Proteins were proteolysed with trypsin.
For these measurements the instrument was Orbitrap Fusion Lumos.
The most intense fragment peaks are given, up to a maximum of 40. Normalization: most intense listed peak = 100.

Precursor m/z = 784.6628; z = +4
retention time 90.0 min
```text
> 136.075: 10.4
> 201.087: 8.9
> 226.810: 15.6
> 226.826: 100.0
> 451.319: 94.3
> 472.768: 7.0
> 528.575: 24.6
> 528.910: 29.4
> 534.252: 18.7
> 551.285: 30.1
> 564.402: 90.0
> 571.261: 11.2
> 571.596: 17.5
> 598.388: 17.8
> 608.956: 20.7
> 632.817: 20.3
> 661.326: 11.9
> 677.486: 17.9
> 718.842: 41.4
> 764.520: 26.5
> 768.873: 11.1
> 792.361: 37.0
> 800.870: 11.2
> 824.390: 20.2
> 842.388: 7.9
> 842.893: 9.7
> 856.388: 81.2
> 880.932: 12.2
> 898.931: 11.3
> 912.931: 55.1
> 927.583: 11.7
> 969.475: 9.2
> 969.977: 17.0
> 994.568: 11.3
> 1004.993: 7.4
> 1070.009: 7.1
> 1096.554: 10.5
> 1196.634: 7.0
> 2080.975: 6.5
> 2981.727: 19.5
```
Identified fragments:
  451.319 y1 +K(+304.21)
  564.402 y2 +L
  677.486 y3 +L
  764.520 y4 +S
  927.583 y5 +Y
  551.285 b7++
  632.817 b8++ +Y
  661.326 b9++ +G
  718.842 b10++ +D
  792.361 b11++ +M(+15.99)
  856.388 b12++ +Q
  912.931 b13++ +L
  969.475 b14++ +I
  1004.993 b15++ +A
  201.087 int(AE)
  136.075 immonium Y
  969.977 b14++ 13C
Call: (+304.21)-M(+15.99)VHNGIEYGDM(+15.99)QLIAEAYSLLK(+304.21) [near certain, 99%]
Modified residues: a TMTpro tag on the N-terminus, oxidation on M1, oxidation on M11 and a TMTpro tag on K22
Monoisotopic mass: 3134.6277 Da
Measured neutral mass: 3134.622 Da